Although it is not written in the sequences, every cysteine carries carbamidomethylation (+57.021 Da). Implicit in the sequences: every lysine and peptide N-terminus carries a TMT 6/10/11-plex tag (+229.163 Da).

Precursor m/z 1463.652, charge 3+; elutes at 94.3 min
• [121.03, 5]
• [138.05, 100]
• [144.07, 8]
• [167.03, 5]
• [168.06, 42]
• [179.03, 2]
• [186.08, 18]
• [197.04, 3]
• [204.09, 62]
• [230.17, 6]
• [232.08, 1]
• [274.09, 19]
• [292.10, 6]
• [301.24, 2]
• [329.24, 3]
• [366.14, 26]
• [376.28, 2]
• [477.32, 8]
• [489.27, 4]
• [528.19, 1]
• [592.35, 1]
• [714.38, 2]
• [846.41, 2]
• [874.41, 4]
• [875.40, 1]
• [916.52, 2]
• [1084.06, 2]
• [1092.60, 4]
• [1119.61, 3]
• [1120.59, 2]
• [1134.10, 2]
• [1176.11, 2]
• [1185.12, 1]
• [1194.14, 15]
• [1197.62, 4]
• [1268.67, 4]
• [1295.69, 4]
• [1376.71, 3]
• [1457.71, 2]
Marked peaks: y1 at 376.28; y2 at 477.32; y3 at 592.35; y6 at 916.52; b1 at 329.24; b2 at 489.27; b4 at 714.38; b5 at 874.41; b8 at 1197.62; b9 at 1268.67; a1 at 301.24; a5 at 846.41; HexNAc fragment oxonium at 138.05; HexNAc fragment oxonium at 144.07; HexNAc-2H2O oxonium at 168.06; HexNAc-H2O oxonium at 186.08; HexNAc oxonium at 204.09; NeuAc-H2O oxonium at 274.09; NeuAc oxonium at 292.10; HexHexNAc oxonium at 366.14; Hex2HexNAc oxonium at 528.19; Y0^2 at 1092.60; Y1^2 at 1194.14; Y2^2 at 1295.69; Y3^2 at 1376.71; Y4^2 at 1457.71; intact tag at 230.17
Top candidate: VCPQCPLLAPLN[Glycan:HexNAc4Hex5NeuAc2]DTK, probable
Modifications: an N-glycan of composition HexNAc4Hex5NeuAc2 on N12; Chemical formula: C174[13C]8H300N28[15N]2O88S2; Calculated monoisotopic mass: 4387.9573 Da; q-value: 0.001; Source protein: Alpha-2-HS-glycoprotein (AHSG, A0ABI7YYG7); Position in protein: 145-159; Organism: Felis catus; Precursor neutral mass: 4387.934 Da; Residues the ladder does not order: P3-Q4, P6-L8, P10-N12

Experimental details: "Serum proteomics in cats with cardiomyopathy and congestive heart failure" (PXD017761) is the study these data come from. This one is from Felis catus. Recorded for this sample: material: serum. The peptides come from proteins digested with trypsin. MS/MS acquired on Q Exactive.